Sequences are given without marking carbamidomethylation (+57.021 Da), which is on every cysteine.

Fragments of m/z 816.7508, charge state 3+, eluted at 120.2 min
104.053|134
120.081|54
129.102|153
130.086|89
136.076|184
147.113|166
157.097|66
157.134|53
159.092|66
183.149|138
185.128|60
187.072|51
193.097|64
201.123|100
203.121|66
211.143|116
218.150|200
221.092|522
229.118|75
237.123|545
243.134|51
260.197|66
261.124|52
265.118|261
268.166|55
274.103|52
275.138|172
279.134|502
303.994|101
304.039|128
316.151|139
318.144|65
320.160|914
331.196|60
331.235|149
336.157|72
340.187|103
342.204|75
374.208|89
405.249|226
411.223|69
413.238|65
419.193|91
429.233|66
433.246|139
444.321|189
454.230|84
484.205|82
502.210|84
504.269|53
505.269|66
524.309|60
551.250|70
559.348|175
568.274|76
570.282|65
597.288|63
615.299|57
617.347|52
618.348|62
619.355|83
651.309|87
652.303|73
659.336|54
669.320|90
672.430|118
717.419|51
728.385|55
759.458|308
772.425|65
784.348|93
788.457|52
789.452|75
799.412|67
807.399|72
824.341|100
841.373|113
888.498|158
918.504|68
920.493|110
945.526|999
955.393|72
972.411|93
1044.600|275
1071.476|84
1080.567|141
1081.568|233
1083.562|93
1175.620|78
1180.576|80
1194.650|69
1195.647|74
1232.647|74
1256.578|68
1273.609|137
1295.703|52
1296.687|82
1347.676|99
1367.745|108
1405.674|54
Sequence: YGVIPLENNTN(+0.98)GMVGESIDLLAK
Estimated confidence: 0.85
Runners-up: YGVIPLENN(+0.98)TNGMVGESIDLLAK, 0.05; YGVIPLEN(+0.98)NTNGMVGESIDLLAK, 0.05
The fragments leave the site open.
PTMs: deamidation on N11
Chemical formula: C107H174N26O37S
Monoisotopic mass: 2447.2254 Da
Error: +2.1 ppm
Explained intensity: 57%
Bond coverage: 17 of 22
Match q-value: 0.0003
From protein: Bifunctional chorismate mutase/prephenate dehydratase (pheA, A0AAI8MLF3)
Observed mass: 2447.231 Da
Ion assignments, assuming the first:
104.053	Imm-M
129.102	y1-H2O
130.086	y1-NH3
136.076	Imm-Y
147.113	y1
157.097	int GV
157.134	int LA-CO
183.149	int IP-CO
185.128	int LA
187.072	int GE
193.097	a2
201.123	y2-NH3
211.143	int IP
218.150	y2
221.092	b2
229.118	int ID
243.134	int LE
274.103	int TN(+0.98)G
316.151	int SID
320.160	b3
331.235	y3
340.187	int PLE
342.204	int IDL
405.249	a4
413.238	int DLLA
429.233	int SIDL
433.246	b4
444.321	y4
454.230	int PLEN
559.348	y5
568.274	int PLENN
669.320	int PLENNT
672.430	y6
759.458	y7
772.425	b7
888.498	y8
945.526	y9
1044.600	y10
1083.562	b10-H2O
1175.620	y11
1232.647	y12
1256.578	b12-NH3
1273.609	b12
1347.676	y13

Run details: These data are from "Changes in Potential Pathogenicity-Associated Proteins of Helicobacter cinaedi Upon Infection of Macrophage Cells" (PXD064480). Species of origin: Helicobacter cinaedi CCUG 18818 = ATCC BAA-847. Experimental condition: strain: ATCC BAA-847. The peptides come from proteins digested with trypsin. Analysis was carried out on Q Exactive HF.